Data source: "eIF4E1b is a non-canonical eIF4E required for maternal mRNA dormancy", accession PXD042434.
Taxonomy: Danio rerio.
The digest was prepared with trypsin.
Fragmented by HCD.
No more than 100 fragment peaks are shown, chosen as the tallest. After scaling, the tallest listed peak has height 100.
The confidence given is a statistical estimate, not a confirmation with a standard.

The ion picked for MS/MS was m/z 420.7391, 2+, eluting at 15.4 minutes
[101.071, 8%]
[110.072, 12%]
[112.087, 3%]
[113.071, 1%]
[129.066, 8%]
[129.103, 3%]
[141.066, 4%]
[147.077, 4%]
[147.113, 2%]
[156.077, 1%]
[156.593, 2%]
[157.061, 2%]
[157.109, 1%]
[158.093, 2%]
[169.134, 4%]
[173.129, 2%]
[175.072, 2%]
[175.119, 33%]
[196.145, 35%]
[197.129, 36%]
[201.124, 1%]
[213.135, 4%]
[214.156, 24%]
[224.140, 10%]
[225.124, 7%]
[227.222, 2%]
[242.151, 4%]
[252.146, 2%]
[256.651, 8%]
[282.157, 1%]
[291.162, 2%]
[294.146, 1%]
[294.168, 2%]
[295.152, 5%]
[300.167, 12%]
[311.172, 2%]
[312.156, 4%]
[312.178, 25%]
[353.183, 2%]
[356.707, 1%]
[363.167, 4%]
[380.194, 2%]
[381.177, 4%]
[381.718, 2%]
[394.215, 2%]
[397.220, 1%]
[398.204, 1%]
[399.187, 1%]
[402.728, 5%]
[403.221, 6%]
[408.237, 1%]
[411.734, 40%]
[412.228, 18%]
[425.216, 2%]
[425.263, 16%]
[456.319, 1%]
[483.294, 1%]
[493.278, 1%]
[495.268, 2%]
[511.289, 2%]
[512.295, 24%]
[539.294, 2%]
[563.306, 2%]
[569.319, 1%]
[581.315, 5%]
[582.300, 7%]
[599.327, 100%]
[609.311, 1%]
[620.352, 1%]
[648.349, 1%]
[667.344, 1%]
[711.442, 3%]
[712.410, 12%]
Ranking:
1) QLSSLHR | 99%
PTMs: none
Molecular formula: C35H61N13O11
Calculated monoisotopic mass: 839.4613 Da
Error: +2.7 ppm
Explained intensity: 73%
Backbone bonds with an ion: 6 of 6
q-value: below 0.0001
From protein: Ribosomal protein L15 (rpl15, Q6DHS3)
Fragment annotation:
a(1): 101.07
immonium H: 110.07
immonium R-NH3: 112.09
int. SS-CO: 147.08
int. SS-H2O: 157.06
y(1)-H2O: 157.11
y(1)-NH3: 158.09
int. LS-CO: 173.13
int. SS: 175.07
y(1): 175.12
int. LS: 201.12
a(2): 214.16
b(2)-H2O: 224.14
b(2)-NH3: 225.12
b(2): 242.15
y(4)++: 256.65
y(5)-H2O++: 291.16
y(2)-H2O: 294.17
y(2)-NH3: 295.15
y(5)++: 300.17
b(3)-H2O: 311.17
b(3)-NH3: 312.16
y(2): 312.18
y(6)++: 356.71
b(4)-H2O: 398.20
b(4)-NH3: 399.19
y(3)-NH3: 408.24
precursor-H2O++: 411.73
precursor-NH3++: 412.23
int. SSLH: 425.22
y(3): 425.26
y(4)-NH3: 495.27
b(5)-H2O: 511.29
y(4): 512.30
y(5)-H2O: 581.32
y(5)-NH3: 582.30
y(5): 599.33
b(6)-H2O: 648.35
y(6): 712.41